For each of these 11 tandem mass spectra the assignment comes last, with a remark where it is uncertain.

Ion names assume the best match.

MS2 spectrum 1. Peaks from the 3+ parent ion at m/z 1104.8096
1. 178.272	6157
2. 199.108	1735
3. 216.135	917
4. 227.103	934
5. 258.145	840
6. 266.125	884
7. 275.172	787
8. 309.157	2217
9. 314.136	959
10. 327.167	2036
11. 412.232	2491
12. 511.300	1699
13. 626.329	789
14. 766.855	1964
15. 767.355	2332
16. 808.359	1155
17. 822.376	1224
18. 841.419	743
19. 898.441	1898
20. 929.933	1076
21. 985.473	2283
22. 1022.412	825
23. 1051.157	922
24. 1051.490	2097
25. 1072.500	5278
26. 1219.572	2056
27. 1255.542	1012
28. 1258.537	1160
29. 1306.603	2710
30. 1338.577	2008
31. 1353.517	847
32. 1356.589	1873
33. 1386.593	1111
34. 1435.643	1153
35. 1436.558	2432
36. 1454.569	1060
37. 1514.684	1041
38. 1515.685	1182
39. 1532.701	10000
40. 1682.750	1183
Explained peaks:
275.172	y2 +QK
412.232	y3 +H
511.300	y4 +V
626.329	y5 +D
841.419	y7 +SQ
898.441	y8 +G
985.473	y9 +S
1072.500	y10 +S
1219.572	y11 +F
1306.603	y12 +S
1435.643	y13 +E
1532.701	y14 +P
766.855	y14^2
929.933	y17^2 +PTQ
1353.517	b12
1454.569	b13 +T
258.145	y2-NH3
1514.684	y14-H2O
1515.685	y14-NH3
822.376	y15-NH3^2
808.359	b8-H3PO4
1255.542	b12-H3PO4
1356.589	b13-H3PO4
1436.558	b13-H2O
1682.750	b16-H3PO4
199.108	int(TP)
227.103	int(PE)
266.125	int(HQ)
309.157	int(PTQ-H2O)
314.136	int(PES)
327.167	int(PTQ)
767.355	y14^2 iso1
Likeliest peptide: TNSDS(ph)ALHQSTMTPTQPESFSSGSQDVHQK
Assignment confidence: 30%
Close rivals: TNS(ph)DSALHQSTMTPTQPESFSSGSQDVHQK, 25%; T(ph)NSDSALHQSTMTPTQPESFSSGSQDVHQK, 25%; TNSDSALHQS(ph)TMTPTQPESFSSGSQDVHQK, 10%

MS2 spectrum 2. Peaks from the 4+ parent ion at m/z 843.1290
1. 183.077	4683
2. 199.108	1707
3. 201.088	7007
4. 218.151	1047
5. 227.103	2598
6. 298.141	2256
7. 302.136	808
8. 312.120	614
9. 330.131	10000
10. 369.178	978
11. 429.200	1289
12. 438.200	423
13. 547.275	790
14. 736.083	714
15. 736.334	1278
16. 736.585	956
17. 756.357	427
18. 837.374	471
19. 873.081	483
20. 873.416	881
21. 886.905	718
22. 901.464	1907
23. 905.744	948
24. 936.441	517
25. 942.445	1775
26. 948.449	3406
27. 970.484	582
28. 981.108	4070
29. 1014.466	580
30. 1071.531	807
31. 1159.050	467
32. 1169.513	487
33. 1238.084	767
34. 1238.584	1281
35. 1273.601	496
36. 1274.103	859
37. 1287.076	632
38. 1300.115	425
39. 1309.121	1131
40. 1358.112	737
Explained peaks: no ion series assigned
Likeliest peptide: unknown

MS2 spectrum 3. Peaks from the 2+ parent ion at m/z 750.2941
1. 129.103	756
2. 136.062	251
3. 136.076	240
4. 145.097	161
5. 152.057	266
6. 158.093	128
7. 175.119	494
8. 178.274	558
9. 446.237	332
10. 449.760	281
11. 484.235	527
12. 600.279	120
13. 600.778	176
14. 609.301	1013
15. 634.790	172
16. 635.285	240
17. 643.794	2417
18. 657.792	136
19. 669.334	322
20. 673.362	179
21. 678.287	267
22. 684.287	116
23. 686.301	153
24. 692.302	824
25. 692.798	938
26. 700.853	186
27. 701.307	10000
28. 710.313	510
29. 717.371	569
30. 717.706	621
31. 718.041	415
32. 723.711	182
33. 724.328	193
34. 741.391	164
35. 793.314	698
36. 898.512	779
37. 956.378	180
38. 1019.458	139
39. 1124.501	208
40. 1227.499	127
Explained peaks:
175.119	y1 +R
446.237	y4 +PSS
609.301	y5 +Y
724.328	y6 +D
484.235	y8^2 +SR
158.093	y1-NH3
600.279	y10-H3PO4^2
643.794	y11-H3PO4^2
678.287	b6-H3PO4
793.314	b7-H3PO4
956.378	b8-H3PO4
1227.499	b11-H3PO4
701.307	p-H3PO4^2
136.076	immonium Y
600.778	y10-H3PO4^2 iso1
Likeliest peptide: DSYS(ph)SRDYPSSR
Assignment confidence: 90%
Close rivals: DSYSS(ph)RDYPSSR, 5%
Formula: C58H87N18O27P
Precursor error: +0.7 ppm
Share of listed intensity explained: 65%

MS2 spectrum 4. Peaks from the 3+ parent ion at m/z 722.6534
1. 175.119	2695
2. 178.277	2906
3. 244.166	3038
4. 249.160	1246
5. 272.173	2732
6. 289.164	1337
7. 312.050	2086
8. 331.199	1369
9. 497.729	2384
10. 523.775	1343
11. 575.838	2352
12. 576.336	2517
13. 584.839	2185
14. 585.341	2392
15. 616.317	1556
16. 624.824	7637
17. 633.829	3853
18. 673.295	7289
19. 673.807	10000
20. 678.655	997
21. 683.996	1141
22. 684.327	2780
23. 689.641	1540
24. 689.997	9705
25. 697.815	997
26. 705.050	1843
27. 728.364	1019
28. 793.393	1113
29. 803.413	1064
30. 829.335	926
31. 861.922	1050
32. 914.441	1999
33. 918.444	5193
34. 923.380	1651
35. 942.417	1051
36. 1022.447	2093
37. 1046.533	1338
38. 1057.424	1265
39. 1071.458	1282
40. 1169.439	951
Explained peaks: no ion series assigned
Likeliest peptide: no peptide assigned

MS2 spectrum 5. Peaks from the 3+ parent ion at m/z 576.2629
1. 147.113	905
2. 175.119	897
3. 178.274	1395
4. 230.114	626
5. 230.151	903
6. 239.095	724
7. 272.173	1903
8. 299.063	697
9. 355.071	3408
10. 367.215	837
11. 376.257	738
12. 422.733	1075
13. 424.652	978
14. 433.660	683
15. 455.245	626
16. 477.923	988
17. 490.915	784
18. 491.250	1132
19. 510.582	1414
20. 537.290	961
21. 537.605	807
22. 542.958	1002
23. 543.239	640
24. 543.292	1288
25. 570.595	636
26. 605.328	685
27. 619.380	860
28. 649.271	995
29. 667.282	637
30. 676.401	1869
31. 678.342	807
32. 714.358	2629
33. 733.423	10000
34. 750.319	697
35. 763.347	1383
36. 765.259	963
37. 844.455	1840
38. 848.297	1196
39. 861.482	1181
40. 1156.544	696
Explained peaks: no ion series assigned
Likeliest peptide: none found

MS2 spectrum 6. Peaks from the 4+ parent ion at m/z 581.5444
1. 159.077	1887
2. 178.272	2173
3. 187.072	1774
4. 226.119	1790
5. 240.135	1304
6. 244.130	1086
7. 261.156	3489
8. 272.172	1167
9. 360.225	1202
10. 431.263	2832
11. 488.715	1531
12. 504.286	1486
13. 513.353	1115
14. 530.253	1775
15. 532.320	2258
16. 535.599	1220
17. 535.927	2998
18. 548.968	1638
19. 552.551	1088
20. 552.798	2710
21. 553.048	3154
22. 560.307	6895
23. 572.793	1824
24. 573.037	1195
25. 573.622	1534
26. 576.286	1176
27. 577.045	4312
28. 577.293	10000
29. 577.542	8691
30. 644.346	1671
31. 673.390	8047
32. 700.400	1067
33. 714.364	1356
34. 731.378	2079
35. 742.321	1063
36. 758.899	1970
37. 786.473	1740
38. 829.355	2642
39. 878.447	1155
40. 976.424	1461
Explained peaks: no ion series assigned
Likeliest peptide: unassigned

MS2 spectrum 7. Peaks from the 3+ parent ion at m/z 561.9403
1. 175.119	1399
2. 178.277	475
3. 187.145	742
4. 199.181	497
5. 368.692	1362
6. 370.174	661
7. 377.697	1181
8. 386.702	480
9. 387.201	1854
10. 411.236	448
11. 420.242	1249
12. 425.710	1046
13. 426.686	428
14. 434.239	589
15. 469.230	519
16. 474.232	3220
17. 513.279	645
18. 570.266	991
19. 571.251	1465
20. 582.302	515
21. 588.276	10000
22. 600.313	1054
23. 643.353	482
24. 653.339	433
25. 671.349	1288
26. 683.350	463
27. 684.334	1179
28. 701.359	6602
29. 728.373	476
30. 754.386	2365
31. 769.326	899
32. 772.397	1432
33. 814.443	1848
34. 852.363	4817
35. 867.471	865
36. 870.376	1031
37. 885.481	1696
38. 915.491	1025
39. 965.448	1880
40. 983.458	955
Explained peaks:
175.119	y1 +R
387.201	y3 +PD
474.232	y4 +S
588.276	y5 +N
701.359	y6 +L
814.443	y7 +L
915.491	y8 +T
769.326	b7
870.376	b8 +T
983.458	b9 +L
370.174	y3-NH3
570.266	y5-H2O
571.251	y5-NH3
683.350	y6-H2O
684.334	y6-NH3
513.279	b5-H3PO4
600.313	b6-H3PO4
671.349	b7-H3PO4
772.397	b8-H3PO4
852.363	b8-H2O
386.702	b8-H3PO4^2
426.686	b8-H2O^2
885.481	b9-H3PO4
965.448	b9-H2O
Likeliest peptide: RLSSS(ph)SATLLNSPDR
Assignment confidence: 30%
Close rivals: RLSS(ph)SSATLLNSPDR, 25%; RLS(ph)SSSATLLNSPDR, 25%; RLSSSS(ph)ATLLNSPDR, 15%

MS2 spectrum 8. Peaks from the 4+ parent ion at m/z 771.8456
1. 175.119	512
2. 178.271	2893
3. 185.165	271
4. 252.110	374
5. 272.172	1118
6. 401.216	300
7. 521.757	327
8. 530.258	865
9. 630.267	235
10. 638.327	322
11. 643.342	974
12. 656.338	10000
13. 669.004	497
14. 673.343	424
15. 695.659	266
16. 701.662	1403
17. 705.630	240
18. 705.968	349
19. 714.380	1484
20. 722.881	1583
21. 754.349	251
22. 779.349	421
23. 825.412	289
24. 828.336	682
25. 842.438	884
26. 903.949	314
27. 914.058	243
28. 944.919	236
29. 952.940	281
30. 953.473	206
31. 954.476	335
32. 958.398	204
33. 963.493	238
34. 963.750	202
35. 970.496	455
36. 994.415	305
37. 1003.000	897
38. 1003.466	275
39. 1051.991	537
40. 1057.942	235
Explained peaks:
175.119	y1 +R
272.172	y2 +P
401.216	y3 +E
530.258	y4 +E
643.342	y5 +I
714.380	y6 +A
842.438	y7 +Q
970.496	y8 +Q
252.110	b2 +HN
828.336	b13^2
958.398	b15^2 +PY
1057.942	b17^2 +AQ
705.630	b17^3
825.412	y7-NH3
953.473	y8-NH3
779.349	b13-H3PO4^2
944.919	b16-H3PO4^2
705.968	b17^3 iso1
Likeliest peptide: HNS(ph)ISQDENYHHLPYAQQQAIEEPR
Assignment confidence: 55%
Close rivals: HNSIS(ph)QDENYHHLPYAQQQAIEEPR, 40%

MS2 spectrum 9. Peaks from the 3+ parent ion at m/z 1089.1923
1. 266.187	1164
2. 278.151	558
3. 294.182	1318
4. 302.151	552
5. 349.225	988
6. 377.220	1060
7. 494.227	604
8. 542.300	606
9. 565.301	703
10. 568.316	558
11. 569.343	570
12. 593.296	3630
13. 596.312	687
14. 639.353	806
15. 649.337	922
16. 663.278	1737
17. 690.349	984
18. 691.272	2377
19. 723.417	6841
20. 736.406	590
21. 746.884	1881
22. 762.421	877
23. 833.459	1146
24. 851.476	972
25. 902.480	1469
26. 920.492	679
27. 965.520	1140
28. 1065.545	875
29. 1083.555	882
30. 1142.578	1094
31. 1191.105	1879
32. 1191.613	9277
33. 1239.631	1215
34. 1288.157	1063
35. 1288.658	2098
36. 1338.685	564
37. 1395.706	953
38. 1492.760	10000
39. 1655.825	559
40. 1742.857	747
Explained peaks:
569.343	y5
723.417	y7 +PG
851.476	y9 +GA
965.520	y10 +N
1191.613	y12 +PE
596.312	y12^2
1338.685	y13 +F
1395.706	y14 +G
1492.760	y15 +P
746.884	y15^2
1655.825	y16 +Y
1742.857	y17 +S
1142.578	y22^2
1191.105	y23^2 +P
1239.631	y24^2 +P
1288.157	y25^2 +P
691.272	b6
833.459	y9-H2O
494.227	b5-H3PO4
593.296	b6-H3PO4
690.349	b7-H3PO4
663.278	a6
294.182	int(PPV)
302.151	int(PGF)
542.300	int(PPYLA)
568.316	int(PPPYL)
639.353	int(PPPYLA)
649.337	int(PPPPPY)
1288.658	y25^2 iso1
Likeliest peptide: SET(ph)PPVPPPPPYLASYPGFPENGAPGPPISR
Assignment confidence: 50%
Close rivals: S(ph)ETPPVPPPPPYLASYPGFPENGAPGPPISR, 45%

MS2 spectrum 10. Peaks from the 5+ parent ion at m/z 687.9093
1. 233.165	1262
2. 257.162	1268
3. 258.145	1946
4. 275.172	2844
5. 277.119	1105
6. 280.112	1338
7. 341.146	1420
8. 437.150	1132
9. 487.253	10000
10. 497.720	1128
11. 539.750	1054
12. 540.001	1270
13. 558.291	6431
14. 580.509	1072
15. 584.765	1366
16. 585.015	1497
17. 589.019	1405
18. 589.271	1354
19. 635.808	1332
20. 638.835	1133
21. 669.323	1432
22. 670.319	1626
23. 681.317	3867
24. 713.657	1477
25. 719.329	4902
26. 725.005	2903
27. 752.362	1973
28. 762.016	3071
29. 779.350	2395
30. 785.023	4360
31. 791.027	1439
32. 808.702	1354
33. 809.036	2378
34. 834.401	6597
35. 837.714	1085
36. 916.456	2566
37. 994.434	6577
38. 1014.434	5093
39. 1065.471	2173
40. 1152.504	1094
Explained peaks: no ion series assigned
Likeliest peptide: not identified

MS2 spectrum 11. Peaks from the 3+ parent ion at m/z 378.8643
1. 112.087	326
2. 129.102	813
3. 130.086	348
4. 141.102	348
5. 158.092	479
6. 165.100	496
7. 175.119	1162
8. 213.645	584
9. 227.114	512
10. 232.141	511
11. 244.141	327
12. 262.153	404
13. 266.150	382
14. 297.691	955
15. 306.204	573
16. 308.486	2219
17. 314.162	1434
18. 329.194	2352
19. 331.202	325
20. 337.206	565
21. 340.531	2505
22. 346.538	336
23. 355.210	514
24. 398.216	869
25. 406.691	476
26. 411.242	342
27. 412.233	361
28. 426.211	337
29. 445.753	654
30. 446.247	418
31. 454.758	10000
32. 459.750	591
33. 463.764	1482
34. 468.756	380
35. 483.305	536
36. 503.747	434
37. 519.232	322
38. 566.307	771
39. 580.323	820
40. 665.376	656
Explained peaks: no ion series assigned
Likeliest peptide: no confident match

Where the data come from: Organisms in this study: Saccharomyces cerevisiae and Homo sapiens. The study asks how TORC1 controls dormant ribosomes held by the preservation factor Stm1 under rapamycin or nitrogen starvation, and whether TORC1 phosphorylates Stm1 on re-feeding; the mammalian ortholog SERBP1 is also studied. Mass spectrometer used: Orbitrap Fusion Lumos.